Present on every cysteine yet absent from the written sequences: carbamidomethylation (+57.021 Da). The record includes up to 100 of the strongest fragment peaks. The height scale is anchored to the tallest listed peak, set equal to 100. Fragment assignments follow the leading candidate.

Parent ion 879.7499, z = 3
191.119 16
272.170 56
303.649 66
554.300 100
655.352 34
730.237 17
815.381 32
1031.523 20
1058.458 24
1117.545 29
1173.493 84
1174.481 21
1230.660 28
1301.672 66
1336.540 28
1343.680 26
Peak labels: y(2) +PR at 272.170, y(5) +PAN at 554.300, y(6) +T at 655.352, y(7) +C at 815.381, y(9) +DQ at 1058.458, y(10) +D at 1173.493, y(11) +Y at 1336.540, b(11) at 1117.545, b(12) +L at 1230.660, b(13) +A at 1301.672, a(2) at 191.119
Hits:
- AFDAAVDRLASLAYDDQCTPANPR: 0.90
Modifications: only the fixed ones | Molecular formula: C112H173N33O39S | Mass error: -0.4 ppm | Bond coverage: 9 of 23 | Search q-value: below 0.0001 | Protein match: Aldehyde-alcohol dehydrogenase (adhE, A0AAX1K2M4) | Protein's organism: Streptococcus mutans | Neutral mass: 2636.228 Da | Order not shown by the fragments: A1-S11, D16-Q17, P20-N22, P23-R24

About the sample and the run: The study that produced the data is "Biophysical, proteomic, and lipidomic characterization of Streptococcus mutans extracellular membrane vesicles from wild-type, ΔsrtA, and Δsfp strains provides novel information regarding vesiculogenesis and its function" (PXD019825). The sample under study is from Streptococcus mutans serotype C. Recorded for this sample: material: cytoplasmic membrane; medium: Terleckyj defined medium; genotype: sfp deletion. Proteins were subjected to digestion with trypsin. Note that the instrument was Q Exactive HF.